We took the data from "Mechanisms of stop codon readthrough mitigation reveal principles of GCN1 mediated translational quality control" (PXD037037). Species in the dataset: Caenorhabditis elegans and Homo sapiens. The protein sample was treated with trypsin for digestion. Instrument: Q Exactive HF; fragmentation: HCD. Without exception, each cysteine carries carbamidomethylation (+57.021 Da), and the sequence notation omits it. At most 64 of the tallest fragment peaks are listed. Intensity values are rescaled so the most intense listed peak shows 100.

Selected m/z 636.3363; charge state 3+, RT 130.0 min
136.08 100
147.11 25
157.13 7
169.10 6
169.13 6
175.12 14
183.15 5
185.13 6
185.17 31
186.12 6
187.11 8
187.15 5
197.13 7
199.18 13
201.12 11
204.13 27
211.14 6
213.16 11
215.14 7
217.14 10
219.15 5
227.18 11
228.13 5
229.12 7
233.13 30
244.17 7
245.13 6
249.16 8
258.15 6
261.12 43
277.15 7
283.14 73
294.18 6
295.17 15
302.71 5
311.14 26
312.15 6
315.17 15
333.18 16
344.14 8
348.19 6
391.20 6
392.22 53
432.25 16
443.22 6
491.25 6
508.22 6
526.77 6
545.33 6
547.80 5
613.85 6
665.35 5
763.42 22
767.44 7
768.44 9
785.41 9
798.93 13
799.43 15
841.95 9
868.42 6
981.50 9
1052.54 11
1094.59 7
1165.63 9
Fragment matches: 147.11 [y(1)+], 204.13 [y(2)+], 333.18 [y(3)+], 432.25 [y(4)+], 545.33 [y(5)+], 665.35 [y(12)++], 763.42 [y(14)++], 798.93 [y(15)++], 311.14 [b(2)+], 186.12 [y(2)-H2O+], 187.11 [y(2)-NH3+], 315.17 [y(3)-H2O+], 283.14 [a(2)+], 169.10 [int(AP)], 169.13 [int(PV-CO)], 185.17 [int(VL-CO)], 197.13 [int(PV)], 199.18 [int(LI-CO)], 201.12 [int(VE-CO)], 213.16 [int(VL)], 227.18 [int(LI)], 229.12 [int(VE)], 136.08 [immonium Y], 799.43 [y(15)++ isotope]
Interpretation: YFAPVDDRDAVLIVEGK (confident)
PTMs: none
Monoisotopic mass: 1905.9836 Da
Explained intensity: 55%
Backbone bonds with an ion: 8 of 16
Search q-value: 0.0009
Protein's organism: Caenorhabditis elegans
Neutral mass: 1905.987 Da
Order taken from the database: Y1-F2, P4-V5, D6-L12